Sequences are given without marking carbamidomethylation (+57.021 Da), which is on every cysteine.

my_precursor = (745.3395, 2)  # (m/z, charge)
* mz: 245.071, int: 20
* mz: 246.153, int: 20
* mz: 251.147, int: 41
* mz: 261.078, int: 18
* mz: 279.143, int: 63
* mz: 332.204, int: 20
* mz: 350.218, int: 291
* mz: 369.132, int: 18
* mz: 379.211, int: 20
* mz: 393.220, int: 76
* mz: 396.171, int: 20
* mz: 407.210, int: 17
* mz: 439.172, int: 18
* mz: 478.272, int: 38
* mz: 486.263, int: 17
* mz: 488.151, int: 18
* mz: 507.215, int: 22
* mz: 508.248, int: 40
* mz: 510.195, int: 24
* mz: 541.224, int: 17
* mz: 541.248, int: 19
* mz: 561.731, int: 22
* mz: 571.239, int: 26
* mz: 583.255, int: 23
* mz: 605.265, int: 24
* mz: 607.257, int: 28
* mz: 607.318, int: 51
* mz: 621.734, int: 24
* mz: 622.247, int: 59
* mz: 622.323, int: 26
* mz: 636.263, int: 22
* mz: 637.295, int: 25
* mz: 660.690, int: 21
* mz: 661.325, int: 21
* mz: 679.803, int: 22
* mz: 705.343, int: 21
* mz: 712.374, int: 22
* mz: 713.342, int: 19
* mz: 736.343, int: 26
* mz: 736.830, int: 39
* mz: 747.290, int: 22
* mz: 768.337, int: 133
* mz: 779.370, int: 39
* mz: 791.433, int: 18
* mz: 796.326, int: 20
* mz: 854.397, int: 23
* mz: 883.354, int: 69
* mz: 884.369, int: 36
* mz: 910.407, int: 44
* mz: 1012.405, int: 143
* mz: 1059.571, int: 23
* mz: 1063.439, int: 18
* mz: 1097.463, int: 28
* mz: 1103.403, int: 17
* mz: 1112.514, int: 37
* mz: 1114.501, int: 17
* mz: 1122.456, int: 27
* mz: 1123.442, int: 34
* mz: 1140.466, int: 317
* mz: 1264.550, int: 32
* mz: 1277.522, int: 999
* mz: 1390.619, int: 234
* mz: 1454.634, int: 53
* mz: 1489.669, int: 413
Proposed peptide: VLHQEDMEDFAR
Confidence in the match: secure
Molecular formula: C63H96N18O22S
Error: -1.5 ppm
Explained intensity: 74%
Bond coverage: 10 of 11
Organism: Mus musculus
Order taken from the database: A11-R12
Peak identities: 246.15: y2, 393.22: y3, 508.25: y4, 637.30: y5, 768.34: y6, 883.35: y7, 1012.41: y8, 1140.47: y9, 1277.52: y10, 1390.62: y11, 350.22: b3, 478.27: b4, 607.32: b5, 1097.46: b9, 1122.46: y9-H2O, 1123.44: y9-NH3, 561.73: y9-H2O++, 332.20: b3-H2O, 736.34: precursor-H2O++, 736.83: precursor-NH3++, 1489.67: precursor, 379.21: int. LHQ, 510.20: int. HQED

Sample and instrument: Taxonomy: Mus musculus. The study asks how loss of the transmembrane protein TMEM232 causes immotile, malformed sperm and male infertility in mice. Sperm from caudal epididymides of three Tmem232 knockout and three wild-type adult mice were compared by TMT-labelled quantitative proteomics. Sperm lysed in 8 M urea with protease inhibitors, sonicated, BCA-quantified, trypsin-digested, TMT-labelled; UPLC coupled to timsTOF Pro; MaxQuant search against UniProt mouse. Sample conditions: material: sperm from caudal epididymis; time: 8 weeks old; multiplexed genotypes: Tmem232 knockout and wild type. The proteins were cleaved with trypsin. Spectra were acquired on timsTOF Pro. Fragment peaks have been charge-reduced to 1+ wherever their charge could be determined.